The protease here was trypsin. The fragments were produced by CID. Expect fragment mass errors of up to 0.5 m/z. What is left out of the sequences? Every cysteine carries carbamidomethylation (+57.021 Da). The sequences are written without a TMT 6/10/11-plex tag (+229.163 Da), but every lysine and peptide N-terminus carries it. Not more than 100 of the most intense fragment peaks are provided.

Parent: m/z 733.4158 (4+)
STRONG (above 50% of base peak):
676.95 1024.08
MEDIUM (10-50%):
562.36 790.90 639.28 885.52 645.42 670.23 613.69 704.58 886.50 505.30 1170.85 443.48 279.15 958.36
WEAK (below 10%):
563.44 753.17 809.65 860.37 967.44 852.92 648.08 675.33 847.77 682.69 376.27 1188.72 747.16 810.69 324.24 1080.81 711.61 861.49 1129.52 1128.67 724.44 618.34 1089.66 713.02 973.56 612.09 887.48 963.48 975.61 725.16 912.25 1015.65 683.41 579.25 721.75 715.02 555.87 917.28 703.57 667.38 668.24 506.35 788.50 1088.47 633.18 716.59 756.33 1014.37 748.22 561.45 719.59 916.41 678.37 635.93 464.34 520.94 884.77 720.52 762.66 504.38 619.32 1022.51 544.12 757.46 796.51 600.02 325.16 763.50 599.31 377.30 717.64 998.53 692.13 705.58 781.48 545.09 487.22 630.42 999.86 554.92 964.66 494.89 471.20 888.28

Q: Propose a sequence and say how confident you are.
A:
#1 VHPAEPFTGELPAQQTLPILGEK (firm)

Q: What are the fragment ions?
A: 376.27 [y1]; 377.30 [y1 iso1]; 443.48 [y6^2+]; 505.30 [y2]; 506.35 [y2 iso1]; 562.36 [y3]; 675.33 [y4]; 704.58 [b11^2+]; 753.17 [b12^2+]; 860.37 [b6]; 861.49 [b6 iso1]; 885.52 [y6]; 886.50 [y6 iso1]; 912.25 [y15^2+]; 916.41 [b15^2+]; 958.36 [b16-18^2+ or b16-17^2+]; 1128.67 [b19^2+]

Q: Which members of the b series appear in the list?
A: b6, b11, b12, b15 and b19.

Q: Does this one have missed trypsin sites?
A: No, none.

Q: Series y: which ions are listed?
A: y1, y2, y3, y4, y6 and y15.